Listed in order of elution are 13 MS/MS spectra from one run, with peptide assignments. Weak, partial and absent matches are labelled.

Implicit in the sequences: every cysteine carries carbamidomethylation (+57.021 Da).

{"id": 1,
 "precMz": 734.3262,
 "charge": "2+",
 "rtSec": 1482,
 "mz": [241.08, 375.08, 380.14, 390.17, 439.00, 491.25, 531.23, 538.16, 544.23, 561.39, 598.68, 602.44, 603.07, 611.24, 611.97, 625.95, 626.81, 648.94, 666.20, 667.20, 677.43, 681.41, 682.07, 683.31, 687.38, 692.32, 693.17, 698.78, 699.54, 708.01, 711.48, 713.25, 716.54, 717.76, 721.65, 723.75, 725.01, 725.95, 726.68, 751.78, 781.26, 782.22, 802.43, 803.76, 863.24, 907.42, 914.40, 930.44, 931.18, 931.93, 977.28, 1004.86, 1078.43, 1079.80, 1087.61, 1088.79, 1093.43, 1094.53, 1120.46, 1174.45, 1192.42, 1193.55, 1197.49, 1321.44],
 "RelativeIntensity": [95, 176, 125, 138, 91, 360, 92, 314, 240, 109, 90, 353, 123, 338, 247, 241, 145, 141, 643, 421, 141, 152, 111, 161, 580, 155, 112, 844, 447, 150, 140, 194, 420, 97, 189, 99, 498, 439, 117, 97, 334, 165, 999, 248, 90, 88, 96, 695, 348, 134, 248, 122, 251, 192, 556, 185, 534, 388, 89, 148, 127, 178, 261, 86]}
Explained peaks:
802.43: y(7)
930.44: y(8)
666.20: b(5)
687.38: y(6)
1093.43: y(9)
725.01: p-H2O(2+)
1094.53: y(9) 13C
491.25: y(4)
611.24: y(10)(2+)
781.26: b(6)
538.16: b(4)
1078.43: b(9)
977.28: b(8)
375.08: b(3)
782.22: b(6) 13C
1174.45: b(10)-H2O
390.17: y(3)
1192.42: b(10)
1321.44: b(11)
Possible identities:
1) DMQYQDPVTNEK (99%)

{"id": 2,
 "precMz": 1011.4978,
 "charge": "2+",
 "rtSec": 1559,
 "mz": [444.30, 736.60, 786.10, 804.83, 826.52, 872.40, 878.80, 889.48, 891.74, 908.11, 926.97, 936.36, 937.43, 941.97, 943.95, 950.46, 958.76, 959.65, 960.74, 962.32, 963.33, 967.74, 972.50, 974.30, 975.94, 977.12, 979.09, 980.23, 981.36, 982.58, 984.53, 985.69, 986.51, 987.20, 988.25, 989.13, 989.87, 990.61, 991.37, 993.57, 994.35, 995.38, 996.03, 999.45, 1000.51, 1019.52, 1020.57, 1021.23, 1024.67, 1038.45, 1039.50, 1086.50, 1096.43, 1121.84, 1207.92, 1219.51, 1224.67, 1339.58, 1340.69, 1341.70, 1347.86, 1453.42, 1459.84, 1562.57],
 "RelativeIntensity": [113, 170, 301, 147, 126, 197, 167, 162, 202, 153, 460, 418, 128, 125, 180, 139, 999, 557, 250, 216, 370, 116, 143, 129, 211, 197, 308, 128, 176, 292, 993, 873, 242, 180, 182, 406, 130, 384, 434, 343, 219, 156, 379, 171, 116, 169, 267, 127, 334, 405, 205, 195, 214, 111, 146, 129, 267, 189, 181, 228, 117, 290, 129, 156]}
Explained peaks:
936.36: y(8)
1224.67: y(10)
962.32: y(18)(2+)
1096.43: y(9)
1086.50: b(11)
1339.58: y(11)
1340.69: y(11) 13C
1459.84: b(14)
937.43: y(8) 13C
444.30: y(4)-H2O
Possible identities:
1) VAAGAAEIDKCPYITDEAK (90%)

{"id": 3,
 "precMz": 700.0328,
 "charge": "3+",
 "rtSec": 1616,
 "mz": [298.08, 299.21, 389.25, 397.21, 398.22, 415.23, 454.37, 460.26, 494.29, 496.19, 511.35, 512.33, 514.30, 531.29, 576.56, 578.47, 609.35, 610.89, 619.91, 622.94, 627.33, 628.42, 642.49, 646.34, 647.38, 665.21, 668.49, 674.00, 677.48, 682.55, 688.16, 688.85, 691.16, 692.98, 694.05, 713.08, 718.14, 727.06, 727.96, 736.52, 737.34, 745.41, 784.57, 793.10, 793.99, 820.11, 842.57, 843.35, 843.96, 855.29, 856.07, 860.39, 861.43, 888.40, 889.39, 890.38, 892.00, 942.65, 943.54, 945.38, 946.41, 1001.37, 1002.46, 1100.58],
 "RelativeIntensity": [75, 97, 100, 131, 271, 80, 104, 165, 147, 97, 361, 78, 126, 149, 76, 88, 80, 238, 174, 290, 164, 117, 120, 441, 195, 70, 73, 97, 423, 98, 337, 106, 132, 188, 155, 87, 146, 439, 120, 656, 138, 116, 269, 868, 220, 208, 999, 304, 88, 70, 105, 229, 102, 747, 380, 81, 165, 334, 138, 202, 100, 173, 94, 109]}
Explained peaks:
842.57: y(16)(2+)
793.10: y(15)(2+)
736.52: y(14)(2+)
646.34: y(6)
727.06: b(14)(2+)
677.48: b(13)(2+)
942.65: y(18)(2+)
860.39: y(8)
820.11: b(16)(2+)
647.38: y(6) 13C
692.98: y(13)(2+)
619.91: b(12)(2+)
892.00: y(17)(2+)
460.26: y(4)
627.33: b(6)
531.29: y(5)
397.21: b(4)-H2O
514.30: b(5)
642.49: y(12)(2+)
745.41: y(7)
861.43: y(8) 13C
389.25: y(3)
496.19: b(5)-H2O
578.47: y(11)(2+)
609.35: b(6)-H2O
415.23: b(4)
298.08: b(3)-H2O
668.49: b(13)-H2O(2+)
855.29: b(17)(2+)
Possible identities:
1) VDTVVISTQHSADVDAATIR (99%)

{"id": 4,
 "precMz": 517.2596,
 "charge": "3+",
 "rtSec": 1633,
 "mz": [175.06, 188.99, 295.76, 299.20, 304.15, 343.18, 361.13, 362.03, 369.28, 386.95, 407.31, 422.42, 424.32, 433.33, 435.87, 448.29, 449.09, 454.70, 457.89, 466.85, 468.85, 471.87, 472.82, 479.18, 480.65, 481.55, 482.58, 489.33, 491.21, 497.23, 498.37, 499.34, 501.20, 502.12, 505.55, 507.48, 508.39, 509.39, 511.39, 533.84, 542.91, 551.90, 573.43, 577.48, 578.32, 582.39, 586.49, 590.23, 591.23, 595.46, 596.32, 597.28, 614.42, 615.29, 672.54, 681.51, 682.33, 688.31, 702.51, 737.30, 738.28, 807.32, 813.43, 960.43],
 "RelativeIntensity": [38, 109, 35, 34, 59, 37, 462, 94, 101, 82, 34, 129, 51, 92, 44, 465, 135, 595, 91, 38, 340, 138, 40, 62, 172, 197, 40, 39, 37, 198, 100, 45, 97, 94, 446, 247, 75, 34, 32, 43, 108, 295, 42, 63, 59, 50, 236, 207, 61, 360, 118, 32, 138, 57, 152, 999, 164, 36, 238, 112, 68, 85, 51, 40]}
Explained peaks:
681.51: y(14)(2+)
448.29: y(4)
361.13: y(3)
595.46: b(13)(2+)
468.85: y(9)(2+)
551.90: b(12)(2+)
586.49: b(13)-H2O(2+)
590.23: y(6)
497.23: b(6)-H2O
480.65: b(10)(2+)
471.87: b(10)-H2O(2+)
449.09: y(4) 13C
737.30: y(7)
188.99: b(2)
542.91: b(12)-H2O(2+)
369.28: y(7)(2+)
501.20: y(5)-H2O
362.03: y(3) 13C
433.33: y(8)(2+)
738.28: y(7) 13C
591.23: y(6) 13C
304.15: y(2)
813.43: b(9)
582.39: y(12)(2+)
960.43: b(10)
175.06: y(1)
688.31: b(15)(2+)
295.76: y(6)(2+)
407.31: b(9)(2+)
Possible identities:
1) STPTGAVAQFAASGER (99%)

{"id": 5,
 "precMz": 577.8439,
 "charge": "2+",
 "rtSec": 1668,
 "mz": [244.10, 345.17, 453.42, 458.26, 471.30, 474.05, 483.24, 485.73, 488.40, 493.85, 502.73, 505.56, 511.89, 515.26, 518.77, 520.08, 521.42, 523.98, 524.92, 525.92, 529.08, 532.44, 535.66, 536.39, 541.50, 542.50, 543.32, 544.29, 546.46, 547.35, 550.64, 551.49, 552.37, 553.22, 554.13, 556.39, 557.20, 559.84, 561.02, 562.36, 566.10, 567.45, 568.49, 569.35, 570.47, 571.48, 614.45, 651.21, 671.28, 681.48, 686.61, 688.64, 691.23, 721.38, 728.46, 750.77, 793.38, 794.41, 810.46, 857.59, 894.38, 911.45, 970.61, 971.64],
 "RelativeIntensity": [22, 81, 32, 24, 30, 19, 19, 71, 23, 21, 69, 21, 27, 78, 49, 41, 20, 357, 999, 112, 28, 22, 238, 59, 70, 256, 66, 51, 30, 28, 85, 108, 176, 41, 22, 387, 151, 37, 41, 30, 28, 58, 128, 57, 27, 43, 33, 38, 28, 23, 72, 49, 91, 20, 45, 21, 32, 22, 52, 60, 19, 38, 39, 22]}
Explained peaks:
568.49: p-H2O(2+)
345.17: y(3)
857.59: y(8)
810.46: b(8)
728.46: y(7)
970.61: y(9)
911.45: b(9)
614.45: y(6)
793.38: b(8)-NH3
458.26: y(4)
244.10: y(2)
971.64: y(9) 13C
Possible identities:
1) LALENGVITPK (99%)

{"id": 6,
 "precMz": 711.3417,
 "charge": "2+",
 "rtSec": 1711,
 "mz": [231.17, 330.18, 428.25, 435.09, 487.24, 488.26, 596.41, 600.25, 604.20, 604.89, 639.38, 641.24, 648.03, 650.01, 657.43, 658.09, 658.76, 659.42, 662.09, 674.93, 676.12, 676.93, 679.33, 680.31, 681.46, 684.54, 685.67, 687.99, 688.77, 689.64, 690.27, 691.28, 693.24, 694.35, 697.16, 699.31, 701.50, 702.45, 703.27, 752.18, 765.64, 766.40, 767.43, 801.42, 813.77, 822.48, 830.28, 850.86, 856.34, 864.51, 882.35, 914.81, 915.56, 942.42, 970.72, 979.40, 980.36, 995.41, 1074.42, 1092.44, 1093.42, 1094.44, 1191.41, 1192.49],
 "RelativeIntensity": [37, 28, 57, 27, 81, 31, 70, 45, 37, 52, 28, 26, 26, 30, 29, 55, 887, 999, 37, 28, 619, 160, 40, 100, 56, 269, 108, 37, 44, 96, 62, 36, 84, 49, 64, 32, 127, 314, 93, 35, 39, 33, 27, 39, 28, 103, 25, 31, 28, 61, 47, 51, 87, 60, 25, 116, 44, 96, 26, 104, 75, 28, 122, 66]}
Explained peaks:
702.45: p-H2O(2+)
1191.41: y(10)
979.40: y(8)
1092.44: y(9)
1093.42: y(9) 13C
596.41: y(10)(2+)
1192.49: y(10) 13C
980.36: y(8) 13C
801.42: b(7)
231.17: b(2)
604.20: y(5)-NH3
435.09: y(4)
Possible identities:
1) VMVIDDQWSSNK (90%)

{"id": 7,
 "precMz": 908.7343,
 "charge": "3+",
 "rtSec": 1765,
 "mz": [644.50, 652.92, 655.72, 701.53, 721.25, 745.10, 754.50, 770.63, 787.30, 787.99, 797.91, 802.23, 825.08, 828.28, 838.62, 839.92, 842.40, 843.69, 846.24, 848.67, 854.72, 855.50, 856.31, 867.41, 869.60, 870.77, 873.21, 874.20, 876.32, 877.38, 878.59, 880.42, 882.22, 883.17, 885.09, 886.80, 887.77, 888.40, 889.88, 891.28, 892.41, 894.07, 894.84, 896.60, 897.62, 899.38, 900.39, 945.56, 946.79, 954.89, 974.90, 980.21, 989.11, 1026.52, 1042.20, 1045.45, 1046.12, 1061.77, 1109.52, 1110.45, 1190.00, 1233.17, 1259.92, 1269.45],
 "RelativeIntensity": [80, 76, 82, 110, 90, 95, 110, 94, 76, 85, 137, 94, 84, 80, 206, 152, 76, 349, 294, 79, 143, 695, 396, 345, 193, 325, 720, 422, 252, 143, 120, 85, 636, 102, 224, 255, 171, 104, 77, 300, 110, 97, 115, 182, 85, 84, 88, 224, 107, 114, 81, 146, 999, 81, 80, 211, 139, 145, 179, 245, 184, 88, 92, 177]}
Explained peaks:
989.11: y(19)(2+)
843.69: y(16)(2+)
945.56: y(18)(2+)
1045.45: y(20)(2+)
1190.00: y(22)(2+) or b(23)(2+)
1109.52: y(21)(2+)
1233.17: y(23)(2+)
652.92: y(13)-H2O(2+)
Possible identities:
1) TSASCQISGFTDM(ox)AGGMSFRPTAGDR (55%)
2) TSASCQISGFTDMAGGM(ox)SFRPTAGDR (35%)
Same sequence; the site is what is uncertain.

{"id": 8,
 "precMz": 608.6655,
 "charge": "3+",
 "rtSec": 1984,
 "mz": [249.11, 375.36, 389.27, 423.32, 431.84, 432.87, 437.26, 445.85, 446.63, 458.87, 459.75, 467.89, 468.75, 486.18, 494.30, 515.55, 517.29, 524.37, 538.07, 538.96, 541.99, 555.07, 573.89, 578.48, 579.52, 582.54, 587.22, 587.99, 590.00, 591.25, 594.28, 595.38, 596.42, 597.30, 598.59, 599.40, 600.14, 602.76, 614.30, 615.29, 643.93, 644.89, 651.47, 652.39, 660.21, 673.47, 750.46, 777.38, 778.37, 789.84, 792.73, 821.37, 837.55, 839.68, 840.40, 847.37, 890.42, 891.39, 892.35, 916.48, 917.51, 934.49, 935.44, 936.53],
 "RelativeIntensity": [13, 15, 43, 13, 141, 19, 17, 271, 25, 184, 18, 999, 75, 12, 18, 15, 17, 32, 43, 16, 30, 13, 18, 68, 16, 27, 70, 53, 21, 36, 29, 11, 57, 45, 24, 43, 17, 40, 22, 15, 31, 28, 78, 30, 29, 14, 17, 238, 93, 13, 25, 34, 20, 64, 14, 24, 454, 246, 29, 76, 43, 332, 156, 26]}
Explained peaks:
467.89: y(8)(2+)
890.42: b(7)
934.49: y(8)
445.85: b(7)(2+)
891.39: b(7) 13C
777.38: b(6)
458.87: y(8)-H2O(2+)
935.44: y(8) 13C
778.37: b(6) 13C
651.47: y(5)
916.48: y(8)-H2O
524.37: y(9)(2+)
643.93: b(11)(2+)
652.39: y(5) 13C
614.30: b(5)
837.55: y(7)
Possible identities:
1) KDQLEYIPSVIEYVK (99%)

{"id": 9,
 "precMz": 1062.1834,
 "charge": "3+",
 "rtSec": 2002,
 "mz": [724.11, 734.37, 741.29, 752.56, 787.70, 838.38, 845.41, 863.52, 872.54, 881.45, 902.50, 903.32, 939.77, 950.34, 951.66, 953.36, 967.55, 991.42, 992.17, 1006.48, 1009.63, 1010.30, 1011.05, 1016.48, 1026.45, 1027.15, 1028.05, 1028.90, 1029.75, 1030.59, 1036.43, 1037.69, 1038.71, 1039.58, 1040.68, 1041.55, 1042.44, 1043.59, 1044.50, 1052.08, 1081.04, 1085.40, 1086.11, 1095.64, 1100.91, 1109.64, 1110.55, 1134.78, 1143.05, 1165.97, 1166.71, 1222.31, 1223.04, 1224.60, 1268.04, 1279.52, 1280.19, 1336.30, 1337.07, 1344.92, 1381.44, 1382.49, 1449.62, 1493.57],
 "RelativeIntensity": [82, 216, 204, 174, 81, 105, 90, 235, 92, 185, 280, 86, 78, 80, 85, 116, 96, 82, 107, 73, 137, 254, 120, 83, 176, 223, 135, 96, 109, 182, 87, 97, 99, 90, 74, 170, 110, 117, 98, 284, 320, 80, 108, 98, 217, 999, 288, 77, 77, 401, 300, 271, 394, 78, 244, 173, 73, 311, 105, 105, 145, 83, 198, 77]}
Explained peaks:
1109.64: y(21)(2+)
1165.97: y(22)(2+)
1223.04: y(23)(2+)
1081.04: y(20)(2+)
1336.30: y(25)(2+)
741.29: b(6)
1279.52: b(12) or y(24)(2+)
953.36: y(17)(2+) or y(26)(3+)
838.38: y(15)(2+)
967.55: b(8)
1493.57: y(27)(2+)
1006.48: b(9)-H2O
Possible identities:
1) TPEWNILLGPSATETPDKEDNATTEADLR (90%)

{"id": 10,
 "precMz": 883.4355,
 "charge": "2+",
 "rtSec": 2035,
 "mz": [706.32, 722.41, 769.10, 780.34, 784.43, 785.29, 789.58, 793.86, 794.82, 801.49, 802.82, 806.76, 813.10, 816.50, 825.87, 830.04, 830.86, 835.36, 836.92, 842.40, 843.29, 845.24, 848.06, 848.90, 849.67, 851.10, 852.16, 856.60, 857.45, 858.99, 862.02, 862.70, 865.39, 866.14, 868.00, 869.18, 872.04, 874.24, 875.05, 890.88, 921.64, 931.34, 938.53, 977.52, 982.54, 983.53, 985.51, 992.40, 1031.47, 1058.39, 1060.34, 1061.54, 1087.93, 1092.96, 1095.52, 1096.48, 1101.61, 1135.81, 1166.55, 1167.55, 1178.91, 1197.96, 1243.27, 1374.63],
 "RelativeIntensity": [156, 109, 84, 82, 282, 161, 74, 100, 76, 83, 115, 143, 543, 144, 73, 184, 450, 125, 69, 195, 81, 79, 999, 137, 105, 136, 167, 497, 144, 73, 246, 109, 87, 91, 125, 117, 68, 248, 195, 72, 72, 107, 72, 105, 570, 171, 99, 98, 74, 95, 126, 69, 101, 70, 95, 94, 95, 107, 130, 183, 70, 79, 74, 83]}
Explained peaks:
848.06: y(16)(2+)
982.54: y(9)
784.43: b(8)
874.24: p-H2O(2+)
983.53: y(9) 13C
785.29: b(8) 13C
706.32: y(7)
1166.55: y(11)
1060.34: b(10)
835.36: y(8)
931.34: b(9)
1095.52: y(10)
1374.63: b(13)
1061.54: b(10) 13C
Possible identities:
1) AVDDAQAIFESLNSTGK (90%)

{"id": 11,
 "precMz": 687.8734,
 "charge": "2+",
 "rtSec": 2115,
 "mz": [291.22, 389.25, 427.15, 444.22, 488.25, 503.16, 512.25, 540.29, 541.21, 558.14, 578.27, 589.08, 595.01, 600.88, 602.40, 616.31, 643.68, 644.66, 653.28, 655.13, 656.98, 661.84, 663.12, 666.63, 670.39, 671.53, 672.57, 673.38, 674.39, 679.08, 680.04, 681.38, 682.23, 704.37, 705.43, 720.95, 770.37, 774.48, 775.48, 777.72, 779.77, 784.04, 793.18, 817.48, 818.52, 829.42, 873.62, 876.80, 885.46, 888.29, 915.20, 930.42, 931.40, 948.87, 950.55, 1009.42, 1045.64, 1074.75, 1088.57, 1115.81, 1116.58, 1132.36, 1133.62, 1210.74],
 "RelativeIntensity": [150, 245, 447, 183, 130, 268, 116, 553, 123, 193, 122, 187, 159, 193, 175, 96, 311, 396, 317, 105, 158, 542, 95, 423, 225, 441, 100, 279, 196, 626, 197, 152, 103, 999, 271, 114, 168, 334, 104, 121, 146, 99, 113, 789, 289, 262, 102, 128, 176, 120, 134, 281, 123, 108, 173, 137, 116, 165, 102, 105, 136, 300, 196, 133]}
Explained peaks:
704.37: y(6)
817.48: y(7)
679.08: p-H2O(2+)
540.29: b(5)-H2O
427.15: b(4)-H2O
671.53: b(6)
653.28: b(6)-H2O
1132.36: y(10)
818.52: y(7) 13C
930.42: y(8)
705.43: y(6) 13C
389.25: y(3)
558.14: b(5)
1210.74: b(11)-H2O
488.25: y(4)
931.40: y(8) 13C
541.21: b(5)-H2O 13C
1045.64: y(9)
672.57: b(6) 13C
Possible identities:
1) ELSDLLDTVEIK (99%)

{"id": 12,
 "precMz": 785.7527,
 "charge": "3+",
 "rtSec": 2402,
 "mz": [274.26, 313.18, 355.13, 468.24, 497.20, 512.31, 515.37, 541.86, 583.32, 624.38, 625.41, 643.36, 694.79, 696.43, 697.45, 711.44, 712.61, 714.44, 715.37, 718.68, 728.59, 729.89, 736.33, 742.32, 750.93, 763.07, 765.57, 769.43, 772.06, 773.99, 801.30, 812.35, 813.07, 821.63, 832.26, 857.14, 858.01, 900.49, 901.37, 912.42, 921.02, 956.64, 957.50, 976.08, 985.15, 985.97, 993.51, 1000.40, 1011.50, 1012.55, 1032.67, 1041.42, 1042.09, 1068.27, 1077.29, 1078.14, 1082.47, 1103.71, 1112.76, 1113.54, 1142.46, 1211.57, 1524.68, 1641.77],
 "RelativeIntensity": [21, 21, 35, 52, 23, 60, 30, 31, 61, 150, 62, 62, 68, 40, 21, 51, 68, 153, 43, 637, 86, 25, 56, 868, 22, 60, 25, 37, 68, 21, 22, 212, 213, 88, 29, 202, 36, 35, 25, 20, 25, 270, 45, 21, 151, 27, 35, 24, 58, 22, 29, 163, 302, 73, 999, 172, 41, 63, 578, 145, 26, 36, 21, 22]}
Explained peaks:
1077.29: b(24)(2+)
1112.76: b(25)(2+)
956.64: b(21)(2+)
812.35: b(18)-H2O(2+)
857.14: b(19)(2+)
1041.42: b(23)(2+)
714.44: y(8)
985.15: b(22)(2+)
624.38: b(7)
821.63: b(18)(2+)
728.59: b(16)(2+)
772.06: b(17)(2+)
1103.71: b(25)-H2O(2+)
643.36: y(7)
468.24: b(5)
711.44: b(8)
715.37: y(8) 13C
1082.47: b(13)
696.43: y(8)-H2O
1211.57: b(14)
900.49: y(10)
355.13: b(4)
993.51: b(12)-H2O
541.86: b(13)(2+)
515.37: y(6)
1032.67: b(23)-H2O(2+)
921.02: b(20)(2+)
901.37: y(10) 13C
1641.77: b(18)
976.08: b(22)-H2O(2+)
274.26: y(3)
912.42: b(11)
Possible identities:
1) IIGAIGVSGGSVAEDESVAQAGLAAL (90%)

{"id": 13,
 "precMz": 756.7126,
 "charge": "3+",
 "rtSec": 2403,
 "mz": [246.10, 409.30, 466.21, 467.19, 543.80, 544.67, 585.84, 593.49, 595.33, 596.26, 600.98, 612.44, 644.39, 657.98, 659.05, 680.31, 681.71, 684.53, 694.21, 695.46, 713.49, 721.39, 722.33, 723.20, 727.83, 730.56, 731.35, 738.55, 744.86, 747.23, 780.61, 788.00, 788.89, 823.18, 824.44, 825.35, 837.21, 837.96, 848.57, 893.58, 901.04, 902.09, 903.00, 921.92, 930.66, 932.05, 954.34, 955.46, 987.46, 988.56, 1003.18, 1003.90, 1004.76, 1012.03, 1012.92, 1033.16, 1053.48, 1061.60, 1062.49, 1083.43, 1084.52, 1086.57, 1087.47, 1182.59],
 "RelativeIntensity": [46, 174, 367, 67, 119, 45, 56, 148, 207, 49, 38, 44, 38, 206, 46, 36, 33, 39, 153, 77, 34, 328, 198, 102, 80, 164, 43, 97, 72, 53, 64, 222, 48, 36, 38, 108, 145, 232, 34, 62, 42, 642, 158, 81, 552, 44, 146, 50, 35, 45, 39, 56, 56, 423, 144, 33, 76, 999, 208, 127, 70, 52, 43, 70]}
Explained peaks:
1061.60: b(18)(2+)
902.09: b(15)(2+)
930.66: b(16)(2+)
1012.03: b(17)(2+)
466.21: y(4)
788.00: b(13)(2+)
595.33: y(5)
657.98: b(11)(2+)
409.30: y(3)
694.21: y(6)
593.49: b(10)(2+)
954.34: y(8)
837.21: b(14)(2+)
1083.43: y(9)
543.80: b(9)(2+)
825.35: y(7)
921.92: b(16)-NH3(2+) or b(16)-H2O(2+)
1084.52: y(9) 13C
1182.59: y(10)
467.19: y(4) 13C
1086.57: b(9)
955.46: y(8) 13C
596.26: y(5) 13C
246.10: y(2)
612.44: b(5)
1087.47: b(9) 13C
987.46: b(8)
Possible identities:
1) RLINDPYDVVEEMVEGYVK (99%)

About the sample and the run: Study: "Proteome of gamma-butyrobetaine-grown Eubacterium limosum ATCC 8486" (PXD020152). Organism: Eubacterium limosum. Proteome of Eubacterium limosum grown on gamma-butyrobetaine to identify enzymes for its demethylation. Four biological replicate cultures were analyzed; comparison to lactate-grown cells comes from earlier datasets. Experimental condition: strain: ATCC 8486; genome: CP019962.1; material: cells; treatment: gamma-butyrobetaine as growth substrate; dose: 50 mM; medium: defined anaerobic low salt medium. The peptides result from digestion with trypsin. For these measurements the instrument was Orbitrap Fusion. Low-resolution MS/MS; allow 0.5 m/z on fragment masses.